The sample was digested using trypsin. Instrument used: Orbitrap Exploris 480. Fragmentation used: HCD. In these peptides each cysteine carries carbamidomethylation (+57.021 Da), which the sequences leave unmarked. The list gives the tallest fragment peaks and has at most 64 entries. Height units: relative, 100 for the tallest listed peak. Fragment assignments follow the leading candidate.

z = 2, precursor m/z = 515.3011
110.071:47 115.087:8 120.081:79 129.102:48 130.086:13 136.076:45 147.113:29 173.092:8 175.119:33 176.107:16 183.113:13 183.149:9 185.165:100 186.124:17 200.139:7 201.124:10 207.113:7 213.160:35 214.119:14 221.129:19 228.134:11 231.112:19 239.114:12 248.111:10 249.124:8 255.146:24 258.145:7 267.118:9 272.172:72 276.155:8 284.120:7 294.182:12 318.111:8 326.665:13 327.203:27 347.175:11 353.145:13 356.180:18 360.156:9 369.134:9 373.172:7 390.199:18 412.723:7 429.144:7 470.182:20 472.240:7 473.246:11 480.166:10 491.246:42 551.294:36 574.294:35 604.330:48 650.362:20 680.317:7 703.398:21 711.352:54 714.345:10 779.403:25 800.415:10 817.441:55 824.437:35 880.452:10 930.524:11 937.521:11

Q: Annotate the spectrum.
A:
* 129.102 = y1-H2O+
* 130.086 = y1-NH3+
* 147.113 = y1+
* 185.165 = a2+
* 213.160 = b2+
* 258.145 = y2-H2O+
* 276.155 = y2+
* 327.203 = b3+
* 373.172 = y3-NH3+
* 390.199 = y3+
* 491.246 = y4+
* 604.330 = y5+
* 703.398 = y6+
* 800.415 = y7-NH3+
* 817.441 = y7+
* 930.524 = y8+

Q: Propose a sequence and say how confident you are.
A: VLNVITNEK
Conf.: firm, 99%
Another precursor seems to contribute: ACHTPIQEGMIIHTNSPR/4 at m/z 516.25, with y1+ 175.119, y2+ 272.172, b3+ 369.134, b4+ 470.182, y4+ 473.246, y5+ 574.294, b6+ 680.317, y6+ 711.352, y7+ 824.437, y8+ 937.521